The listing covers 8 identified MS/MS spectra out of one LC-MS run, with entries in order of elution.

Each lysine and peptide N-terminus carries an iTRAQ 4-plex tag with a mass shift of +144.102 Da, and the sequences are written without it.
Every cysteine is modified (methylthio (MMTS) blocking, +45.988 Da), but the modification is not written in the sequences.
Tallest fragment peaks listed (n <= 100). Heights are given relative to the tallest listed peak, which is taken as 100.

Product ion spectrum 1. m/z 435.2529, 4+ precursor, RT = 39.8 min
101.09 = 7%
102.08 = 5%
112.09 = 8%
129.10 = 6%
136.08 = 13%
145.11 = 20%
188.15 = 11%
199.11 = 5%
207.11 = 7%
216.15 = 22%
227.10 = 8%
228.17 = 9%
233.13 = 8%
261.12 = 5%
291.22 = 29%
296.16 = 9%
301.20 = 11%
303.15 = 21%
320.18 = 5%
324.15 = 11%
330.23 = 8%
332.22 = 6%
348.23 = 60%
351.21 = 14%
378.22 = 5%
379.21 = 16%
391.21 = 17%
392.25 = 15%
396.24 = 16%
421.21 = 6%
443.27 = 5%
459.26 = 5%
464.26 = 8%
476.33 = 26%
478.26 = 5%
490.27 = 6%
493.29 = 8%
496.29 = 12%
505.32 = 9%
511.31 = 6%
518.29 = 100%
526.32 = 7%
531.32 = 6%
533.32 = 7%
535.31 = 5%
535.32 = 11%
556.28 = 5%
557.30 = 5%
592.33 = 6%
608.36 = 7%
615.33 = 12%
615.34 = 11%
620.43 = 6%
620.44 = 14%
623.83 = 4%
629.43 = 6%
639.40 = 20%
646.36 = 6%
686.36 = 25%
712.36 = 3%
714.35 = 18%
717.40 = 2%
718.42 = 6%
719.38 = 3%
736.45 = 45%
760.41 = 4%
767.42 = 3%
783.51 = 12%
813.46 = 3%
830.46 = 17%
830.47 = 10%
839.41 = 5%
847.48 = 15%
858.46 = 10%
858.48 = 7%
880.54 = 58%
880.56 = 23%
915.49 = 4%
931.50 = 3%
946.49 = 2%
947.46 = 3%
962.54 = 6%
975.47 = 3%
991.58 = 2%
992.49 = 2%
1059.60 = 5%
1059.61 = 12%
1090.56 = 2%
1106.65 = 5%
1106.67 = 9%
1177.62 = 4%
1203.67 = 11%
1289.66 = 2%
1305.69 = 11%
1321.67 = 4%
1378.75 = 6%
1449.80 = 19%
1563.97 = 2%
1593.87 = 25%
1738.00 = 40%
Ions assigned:
- y1 +K, 291.22
- y2 +G, 348.23
- y3 +K, 620.43
- y4 +Y, 783.51
- y4²⁺, 392.25
- y5 +P, 880.54
- y7 +PE, 1106.65
- b1 +A, 216.15
- b2 +Y, 379.21
- b3 +R, 535.31
- b6 +PPE, 858.46
- b7²⁺ +P, 478.26
- b9³⁺ +YK, 464.26
- y2-H2O, 330.23
- y6-H2O, 991.58
- y6-H2O²⁺, 496.29
- b3-NH3, 518.29
- b4-NH3, 615.33
- a1, 188.15
- a6, 830.46
- p, 1738.00
- int. PPE, 324.15
- int. PPEP, 421.21
- int. YKG, 493.29
- int. PYK, 533.32
- immonium Y, 136.08
- intact tag, 145.11
Assignment: AYRPPEPYKGK
Conf.: high

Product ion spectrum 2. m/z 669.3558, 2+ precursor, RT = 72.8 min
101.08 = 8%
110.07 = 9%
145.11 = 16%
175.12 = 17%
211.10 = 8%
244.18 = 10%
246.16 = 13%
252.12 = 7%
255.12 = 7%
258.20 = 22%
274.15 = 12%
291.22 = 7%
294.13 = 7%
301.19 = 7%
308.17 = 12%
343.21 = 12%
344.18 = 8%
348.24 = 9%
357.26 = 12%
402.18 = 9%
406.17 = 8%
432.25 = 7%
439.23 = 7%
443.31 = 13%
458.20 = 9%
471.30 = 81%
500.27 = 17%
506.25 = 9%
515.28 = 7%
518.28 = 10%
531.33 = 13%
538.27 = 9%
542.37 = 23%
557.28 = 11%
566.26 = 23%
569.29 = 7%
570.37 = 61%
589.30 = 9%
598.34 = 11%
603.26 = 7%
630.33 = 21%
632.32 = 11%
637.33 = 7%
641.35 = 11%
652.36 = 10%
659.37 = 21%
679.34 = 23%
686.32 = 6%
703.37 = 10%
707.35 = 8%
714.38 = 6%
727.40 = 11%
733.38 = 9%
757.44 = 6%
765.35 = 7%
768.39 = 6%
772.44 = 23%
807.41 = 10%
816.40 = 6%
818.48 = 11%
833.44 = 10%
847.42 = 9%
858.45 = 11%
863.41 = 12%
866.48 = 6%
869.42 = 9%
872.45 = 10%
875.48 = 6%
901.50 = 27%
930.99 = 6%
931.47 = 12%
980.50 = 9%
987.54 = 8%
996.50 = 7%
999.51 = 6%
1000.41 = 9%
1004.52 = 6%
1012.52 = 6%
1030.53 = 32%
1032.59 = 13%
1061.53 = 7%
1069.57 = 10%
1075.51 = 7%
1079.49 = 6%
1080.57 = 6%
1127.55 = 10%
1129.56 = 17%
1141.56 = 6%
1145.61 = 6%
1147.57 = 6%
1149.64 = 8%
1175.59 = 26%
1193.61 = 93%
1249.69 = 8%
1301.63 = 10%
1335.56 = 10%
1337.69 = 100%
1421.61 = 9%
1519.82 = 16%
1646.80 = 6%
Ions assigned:
- y5, 531.33
- y8 +ELQ, 901.50
- b1 +Y, 308.17
- b3 +EE, 566.26
- b4 +L, 679.34
- b5 +Q, 807.41
- b9-H2O, 1145.61
- intact tag, 145.11
Assignment: YEELQVTVGR
Conf.: fairly high

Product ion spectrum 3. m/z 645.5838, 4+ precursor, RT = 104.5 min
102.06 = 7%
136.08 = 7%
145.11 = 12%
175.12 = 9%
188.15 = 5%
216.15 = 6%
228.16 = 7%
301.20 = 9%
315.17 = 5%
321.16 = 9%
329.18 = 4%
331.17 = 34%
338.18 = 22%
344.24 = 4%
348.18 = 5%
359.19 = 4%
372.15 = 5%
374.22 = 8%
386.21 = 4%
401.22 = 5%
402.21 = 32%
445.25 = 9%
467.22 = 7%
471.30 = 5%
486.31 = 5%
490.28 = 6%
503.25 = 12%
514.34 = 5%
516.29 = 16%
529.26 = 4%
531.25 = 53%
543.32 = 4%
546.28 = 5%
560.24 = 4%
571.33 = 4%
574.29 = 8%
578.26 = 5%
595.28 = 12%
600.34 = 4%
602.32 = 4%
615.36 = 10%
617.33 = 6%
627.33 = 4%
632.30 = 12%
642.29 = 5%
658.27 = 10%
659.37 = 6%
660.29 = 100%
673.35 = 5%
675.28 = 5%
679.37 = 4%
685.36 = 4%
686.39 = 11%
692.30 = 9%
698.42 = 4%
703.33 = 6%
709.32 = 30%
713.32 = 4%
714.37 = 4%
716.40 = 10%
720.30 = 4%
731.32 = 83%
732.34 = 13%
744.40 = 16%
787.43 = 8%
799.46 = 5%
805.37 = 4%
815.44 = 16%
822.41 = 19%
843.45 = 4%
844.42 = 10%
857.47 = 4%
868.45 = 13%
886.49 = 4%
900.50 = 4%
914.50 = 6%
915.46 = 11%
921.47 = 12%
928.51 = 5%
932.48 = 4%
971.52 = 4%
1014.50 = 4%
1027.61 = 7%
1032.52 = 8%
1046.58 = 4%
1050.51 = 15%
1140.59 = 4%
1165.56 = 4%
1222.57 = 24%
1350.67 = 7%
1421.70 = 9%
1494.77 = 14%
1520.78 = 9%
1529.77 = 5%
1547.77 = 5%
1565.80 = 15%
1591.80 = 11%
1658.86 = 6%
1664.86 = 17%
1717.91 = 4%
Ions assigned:
- y1 +R, 175.12
- y2 +Y, 338.18
- y3 +E, 467.22
- y4 +Q, 595.28
- y5 +N, 709.32
- y6 +L, 822.41
- y7 +V, 921.47
- y8 +E, 1050.51
- y9 +D, 1165.56
- y10 +G, 1222.57
- y11 +K, 1494.77
- y12 +A, 1565.80
- y13 +V, 1664.86
- y14²⁺ +A, 868.45
- b1 +A, 216.15
- b2 +D, 331.17
- b3 +A, 402.21
- b4 +E, 531.25
- b5 +E, 660.29
- b6 +A, 731.32
- b7 +I, 844.42
- b8 +A, 915.46
- b11²⁺ +VAK, 679.37
- b14 +GDE, 1658.86
- y2-NH3, 321.16
- y4-NH3, 578.26
- y5-NH3, 692.30
- y6-NH3, 805.37
- y8-H2O, 1032.52
- y12-H2O, 1547.77
- y14-H2O, 1717.91
- b5-H2O, 642.29
- b6-H2O, 713.32
- a1, 188.15
- a3, 374.22
- a4, 503.25
- a5, 632.30
- a6, 703.33
- int. AK, 344.24
- int. KGD, 445.25
- int. AKGD, 516.29
- int. KGDE, 574.29
- immonium E, 102.06
- immonium Y, 136.08
Assignment: ADAEEAIAVAKGDEVLNQEYR
Conf.: high

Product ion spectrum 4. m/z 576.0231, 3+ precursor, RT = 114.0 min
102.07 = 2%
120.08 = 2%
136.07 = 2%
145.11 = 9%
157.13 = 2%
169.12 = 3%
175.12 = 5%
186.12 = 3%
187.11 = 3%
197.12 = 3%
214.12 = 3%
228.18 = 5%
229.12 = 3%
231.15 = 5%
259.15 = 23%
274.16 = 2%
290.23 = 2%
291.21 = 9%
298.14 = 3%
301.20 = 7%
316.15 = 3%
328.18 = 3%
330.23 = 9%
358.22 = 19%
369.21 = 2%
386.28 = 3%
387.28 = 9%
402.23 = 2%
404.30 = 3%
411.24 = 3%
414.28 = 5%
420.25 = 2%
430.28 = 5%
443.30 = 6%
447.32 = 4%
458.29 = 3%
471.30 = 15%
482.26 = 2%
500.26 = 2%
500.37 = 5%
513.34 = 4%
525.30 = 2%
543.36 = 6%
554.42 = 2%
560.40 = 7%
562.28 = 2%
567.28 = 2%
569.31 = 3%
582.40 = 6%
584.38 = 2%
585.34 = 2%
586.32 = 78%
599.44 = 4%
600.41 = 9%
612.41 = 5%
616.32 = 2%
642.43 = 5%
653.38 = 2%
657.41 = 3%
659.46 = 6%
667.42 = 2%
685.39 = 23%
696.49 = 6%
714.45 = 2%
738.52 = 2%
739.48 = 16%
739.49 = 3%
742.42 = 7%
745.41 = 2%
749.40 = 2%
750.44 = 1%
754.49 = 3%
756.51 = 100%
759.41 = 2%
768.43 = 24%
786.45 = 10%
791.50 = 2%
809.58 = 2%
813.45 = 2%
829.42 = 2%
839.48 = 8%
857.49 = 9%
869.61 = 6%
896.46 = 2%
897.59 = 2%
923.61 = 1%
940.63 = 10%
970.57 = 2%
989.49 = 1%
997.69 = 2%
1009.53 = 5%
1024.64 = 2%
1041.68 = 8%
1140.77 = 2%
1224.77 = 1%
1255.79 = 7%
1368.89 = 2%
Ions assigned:
- y2 +KR, 447.32
- y3 +L, 560.40
- y4 +V, 659.46
- y5 +P, 756.51
- y6 +I, 869.61
- y7 +A, 940.63
- y8 +T, 1041.68
- y9 +V, 1140.77
- y10 +D, 1255.79
- y11 +L, 1368.89
- b1 +N, 259.15
- b2 +V, 358.22
- b3 +L, 471.30
- b4 +D, 586.32
- b5 +V, 685.39
- b6 +T, 786.45
- b7 +A, 857.49
- b8 +I, 970.57
- y2-NH3, 430.28
- y3-NH3, 543.36
- y4-NH3, 642.43
- y5-NH3, 739.49
- y7-NH3, 923.61
- b4-NH3, 569.31
- b6-H2O, 768.43
- b7-H2O, 839.48
- a1, 231.15
- a2, 330.23
- a5, 657.41
- int. LD, 229.12
- int. DVT-H2O, 298.14
- int. DVT, 316.15
- int. VLD, 328.18
- intact tag, 145.11
Assignment: NVLDVTAIPVLKR
Conf.: high

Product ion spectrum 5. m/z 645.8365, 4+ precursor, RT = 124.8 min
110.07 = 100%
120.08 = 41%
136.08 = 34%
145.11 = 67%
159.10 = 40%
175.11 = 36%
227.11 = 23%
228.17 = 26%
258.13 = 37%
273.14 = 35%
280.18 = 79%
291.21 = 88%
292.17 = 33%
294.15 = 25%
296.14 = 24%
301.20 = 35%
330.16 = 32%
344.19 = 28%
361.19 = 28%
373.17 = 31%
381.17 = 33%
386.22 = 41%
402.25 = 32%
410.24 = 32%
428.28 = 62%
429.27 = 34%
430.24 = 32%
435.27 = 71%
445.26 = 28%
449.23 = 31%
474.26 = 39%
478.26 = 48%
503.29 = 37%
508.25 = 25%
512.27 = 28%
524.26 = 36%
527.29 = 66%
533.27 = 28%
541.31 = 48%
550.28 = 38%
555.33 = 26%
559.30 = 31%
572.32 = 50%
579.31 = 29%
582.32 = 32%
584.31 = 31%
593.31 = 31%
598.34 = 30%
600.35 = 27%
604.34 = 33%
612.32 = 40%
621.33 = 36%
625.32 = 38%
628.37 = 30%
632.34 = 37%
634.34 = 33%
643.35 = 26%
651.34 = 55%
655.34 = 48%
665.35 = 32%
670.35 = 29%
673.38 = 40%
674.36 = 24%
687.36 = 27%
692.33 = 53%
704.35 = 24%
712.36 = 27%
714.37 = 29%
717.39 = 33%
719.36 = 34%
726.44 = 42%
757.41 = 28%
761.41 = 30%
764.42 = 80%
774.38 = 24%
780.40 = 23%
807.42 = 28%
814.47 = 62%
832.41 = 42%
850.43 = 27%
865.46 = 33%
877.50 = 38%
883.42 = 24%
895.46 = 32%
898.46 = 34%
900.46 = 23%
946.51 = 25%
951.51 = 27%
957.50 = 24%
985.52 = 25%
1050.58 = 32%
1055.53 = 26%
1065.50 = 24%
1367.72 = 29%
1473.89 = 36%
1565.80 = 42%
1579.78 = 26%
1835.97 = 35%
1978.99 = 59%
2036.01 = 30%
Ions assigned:
- y3 +FLR, 435.27
- y5 +TD, 651.34
- y6 +L, 764.42
- y7 +I, 877.50
- y9²⁺ +EH, 572.32
- y13²⁺, 895.46
- b9²⁺, 655.34
- b10²⁺ +Q, 719.36
- y4-NH3, 533.27
- b3-H2O, 474.26
- b13-NH3²⁺, 900.46
- immonium H, 110.07
- immonium F, 120.08
Assignment: M(+15.99)VTVAEKMDQEHILTDFLR
Conf.: fairly high

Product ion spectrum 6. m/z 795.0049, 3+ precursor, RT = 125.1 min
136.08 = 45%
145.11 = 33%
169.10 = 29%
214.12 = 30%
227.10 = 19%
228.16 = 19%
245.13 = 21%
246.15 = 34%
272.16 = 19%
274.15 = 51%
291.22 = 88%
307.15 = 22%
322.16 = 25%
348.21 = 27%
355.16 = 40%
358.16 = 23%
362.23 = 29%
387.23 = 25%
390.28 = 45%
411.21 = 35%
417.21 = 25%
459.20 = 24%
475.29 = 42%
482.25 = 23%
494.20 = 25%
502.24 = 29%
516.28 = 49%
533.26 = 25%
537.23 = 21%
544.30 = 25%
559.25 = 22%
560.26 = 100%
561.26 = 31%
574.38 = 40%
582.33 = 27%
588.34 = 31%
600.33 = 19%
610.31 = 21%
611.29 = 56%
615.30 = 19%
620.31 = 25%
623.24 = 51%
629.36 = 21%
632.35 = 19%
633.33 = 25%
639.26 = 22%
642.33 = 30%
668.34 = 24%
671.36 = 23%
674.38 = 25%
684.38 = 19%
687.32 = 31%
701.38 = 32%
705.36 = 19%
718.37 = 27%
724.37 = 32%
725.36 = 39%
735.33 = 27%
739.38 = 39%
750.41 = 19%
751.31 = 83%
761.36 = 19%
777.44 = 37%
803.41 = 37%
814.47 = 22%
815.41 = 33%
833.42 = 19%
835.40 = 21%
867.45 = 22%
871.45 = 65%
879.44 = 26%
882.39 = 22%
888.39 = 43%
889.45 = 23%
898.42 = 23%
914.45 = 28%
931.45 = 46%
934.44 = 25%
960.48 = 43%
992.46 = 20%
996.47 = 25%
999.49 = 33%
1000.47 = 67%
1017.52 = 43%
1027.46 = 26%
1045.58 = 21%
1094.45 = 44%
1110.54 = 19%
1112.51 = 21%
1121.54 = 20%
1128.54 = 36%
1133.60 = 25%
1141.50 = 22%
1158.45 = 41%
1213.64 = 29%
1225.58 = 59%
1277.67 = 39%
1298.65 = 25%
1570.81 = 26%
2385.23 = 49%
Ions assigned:
- y4, 611.29
- y5 +I, 724.37
- y6 +F, 871.45
- y7 +Q, 999.49
- y8 +E, 1128.54
- y9 +P, 1225.58
- y11²⁺ +ED, 735.33
- b3 +DM(+15.99)S, 494.20
- b4 +E, 623.24
- b5 +Q, 751.31
- b8 +YED, 1158.45
- y8-H2O, 1110.54
- immonium Y, 136.08
Assignment: DM(+15.99)SEQYEDPEQFISWYR
Conf.: high

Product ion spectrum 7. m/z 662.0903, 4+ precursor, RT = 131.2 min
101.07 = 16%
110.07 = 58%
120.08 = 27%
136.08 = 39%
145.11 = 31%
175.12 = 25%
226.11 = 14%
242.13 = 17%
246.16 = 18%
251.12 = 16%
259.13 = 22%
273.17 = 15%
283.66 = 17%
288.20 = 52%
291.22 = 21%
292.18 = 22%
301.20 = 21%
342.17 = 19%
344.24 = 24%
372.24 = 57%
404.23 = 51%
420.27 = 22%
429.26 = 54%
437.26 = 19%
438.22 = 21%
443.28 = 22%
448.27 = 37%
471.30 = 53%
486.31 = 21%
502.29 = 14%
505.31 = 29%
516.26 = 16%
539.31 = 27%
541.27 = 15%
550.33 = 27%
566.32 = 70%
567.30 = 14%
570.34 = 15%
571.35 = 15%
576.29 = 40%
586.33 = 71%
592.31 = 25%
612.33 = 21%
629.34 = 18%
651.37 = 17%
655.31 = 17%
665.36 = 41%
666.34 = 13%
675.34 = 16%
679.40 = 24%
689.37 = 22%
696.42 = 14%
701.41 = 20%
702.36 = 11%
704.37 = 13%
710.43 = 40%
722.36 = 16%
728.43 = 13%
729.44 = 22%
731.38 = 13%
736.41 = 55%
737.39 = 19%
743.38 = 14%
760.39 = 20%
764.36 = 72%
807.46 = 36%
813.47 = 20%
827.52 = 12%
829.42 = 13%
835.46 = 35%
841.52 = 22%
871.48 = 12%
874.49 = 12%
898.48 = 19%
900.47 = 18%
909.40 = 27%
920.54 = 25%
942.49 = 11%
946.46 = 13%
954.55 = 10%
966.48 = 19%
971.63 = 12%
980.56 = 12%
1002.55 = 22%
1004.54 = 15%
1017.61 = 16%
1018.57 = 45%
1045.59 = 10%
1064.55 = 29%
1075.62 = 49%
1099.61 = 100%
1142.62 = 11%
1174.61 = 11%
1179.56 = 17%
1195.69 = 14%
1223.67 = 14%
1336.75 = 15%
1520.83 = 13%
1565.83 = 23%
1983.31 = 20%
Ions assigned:
- y1 +R, 175.12
- y2 +L, 288.20
- y8, 874.49
- y10 +GA, 1002.55
- y11 +P, 1099.61
- y19³⁺, 666.34
- b1 +F, 292.18
- b3 +GV, 448.27
- b7, 764.36
- a3, 420.27
- immonium H, 110.07
- immonium Y, 136.08
Assignment: FGVGSGDYQAVALHPGASGTLLDLR
Conf.: fairly high

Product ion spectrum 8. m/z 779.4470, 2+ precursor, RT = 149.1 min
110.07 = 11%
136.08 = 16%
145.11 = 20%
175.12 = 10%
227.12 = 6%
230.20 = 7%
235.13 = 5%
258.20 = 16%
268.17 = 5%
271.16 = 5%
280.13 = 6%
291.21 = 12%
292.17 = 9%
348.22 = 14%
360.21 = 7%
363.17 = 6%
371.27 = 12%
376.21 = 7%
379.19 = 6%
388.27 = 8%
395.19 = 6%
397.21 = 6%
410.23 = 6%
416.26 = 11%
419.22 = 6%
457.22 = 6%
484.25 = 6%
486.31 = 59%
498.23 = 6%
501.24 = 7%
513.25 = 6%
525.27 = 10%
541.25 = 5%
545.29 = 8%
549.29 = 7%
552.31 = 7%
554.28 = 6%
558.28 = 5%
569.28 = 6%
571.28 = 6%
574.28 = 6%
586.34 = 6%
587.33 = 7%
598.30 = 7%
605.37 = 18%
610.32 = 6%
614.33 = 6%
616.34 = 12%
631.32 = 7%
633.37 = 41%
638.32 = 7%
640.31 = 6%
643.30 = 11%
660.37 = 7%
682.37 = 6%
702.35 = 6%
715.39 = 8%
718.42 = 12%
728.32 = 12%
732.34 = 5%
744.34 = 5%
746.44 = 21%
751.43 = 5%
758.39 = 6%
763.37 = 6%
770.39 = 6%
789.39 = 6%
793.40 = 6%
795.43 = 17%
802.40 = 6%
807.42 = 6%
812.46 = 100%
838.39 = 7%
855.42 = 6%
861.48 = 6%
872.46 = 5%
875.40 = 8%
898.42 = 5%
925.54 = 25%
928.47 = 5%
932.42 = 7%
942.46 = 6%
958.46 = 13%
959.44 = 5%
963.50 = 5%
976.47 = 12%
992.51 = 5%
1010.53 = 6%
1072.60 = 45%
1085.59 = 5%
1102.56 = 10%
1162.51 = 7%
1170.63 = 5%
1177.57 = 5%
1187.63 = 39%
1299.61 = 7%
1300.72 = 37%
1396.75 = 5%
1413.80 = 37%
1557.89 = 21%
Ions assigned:
- y1 +R, 175.12
- y3 +QL, 416.26
- y5 +AE, 616.34
- y7 +PV, 812.46
- y8 +I, 925.54
- y9 +F, 1072.60
- y10 +D, 1187.63
- y11 +I, 1300.72
- b2 +LI, 371.27
- b3 +D, 486.31
- b4 +F, 633.37
- b5 +I, 746.44
- y7-NH3, 795.43
- a1, 230.20
- a4, 605.37
- p, 1557.89
- intact tag, 145.11
Assignment: LIDFIPVAEQLR
Conf.: high

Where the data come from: Sample: Acidithiobacillus ferrooxidans ATCC 53993. Conditions of this sample: strain: ATCC 53993; material: cells; itraq mix: control (114), adapted to 100 mM CdSO4 (115), 60 min shock in 75 mM CdSO4 (116). Proteins were proteolysed with trypsin. Instrument used: TripleTOF 5600.